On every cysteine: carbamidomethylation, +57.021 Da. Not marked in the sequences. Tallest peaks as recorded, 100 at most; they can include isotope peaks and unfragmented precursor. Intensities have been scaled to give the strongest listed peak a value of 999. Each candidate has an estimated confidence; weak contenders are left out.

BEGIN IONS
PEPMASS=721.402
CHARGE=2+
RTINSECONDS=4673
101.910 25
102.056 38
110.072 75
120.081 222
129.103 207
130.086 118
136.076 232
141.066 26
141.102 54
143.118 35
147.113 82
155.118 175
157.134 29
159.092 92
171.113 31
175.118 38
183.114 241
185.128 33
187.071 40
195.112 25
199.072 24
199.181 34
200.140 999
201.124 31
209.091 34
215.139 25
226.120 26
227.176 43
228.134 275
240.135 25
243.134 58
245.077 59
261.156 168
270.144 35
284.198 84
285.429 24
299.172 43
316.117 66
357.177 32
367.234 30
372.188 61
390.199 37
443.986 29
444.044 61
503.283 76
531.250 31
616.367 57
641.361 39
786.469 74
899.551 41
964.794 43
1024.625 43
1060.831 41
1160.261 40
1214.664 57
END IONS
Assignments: 147.113 = y1 +K, 261.156 = y2 +N, 390.199 = y3 +E, 503.283 = y4 +L, 616.367 = y5 +L, 786.469 = y7 +GI, 899.551 = y8 +I, 1214.664 = y11 +ADE, 228.134 = b2 +NI, 299.172 = b3 +A, 129.103 = y1-H2O, 130.086 = y1-NH3, 372.188 = y3-H2O, 200.140 = a2, 143.118 = internal IG-CO, 157.134 = internal IA-CO, 171.113 = internal IG, 185.128 = internal IA, 187.071 = internal AD, 199.181 = internal IL-CO, 215.139 = internal EI-CO, 227.176 = internal IL, 243.134 = internal EI, 245.077 = internal DE, 284.198 = internal IGI, 316.117 = internal ADE, 357.177 = internal LEN, 102.056 = immonium E
Peptide candidates:
- NIADEIGILLENK [secure]
Modifications: none
Protein match: Uncharacterized protein (HMPREF9195_01617, A0AA87NTY4)
Protein positions: 39-51
Stretches of unproven order: N1-I2, D4-E5, G7-I8

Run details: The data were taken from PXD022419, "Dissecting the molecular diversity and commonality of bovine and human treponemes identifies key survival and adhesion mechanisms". Recorded for this sample: material: cell pellet. Digest: trypsin. What were the spectra measured on? Q Exactive.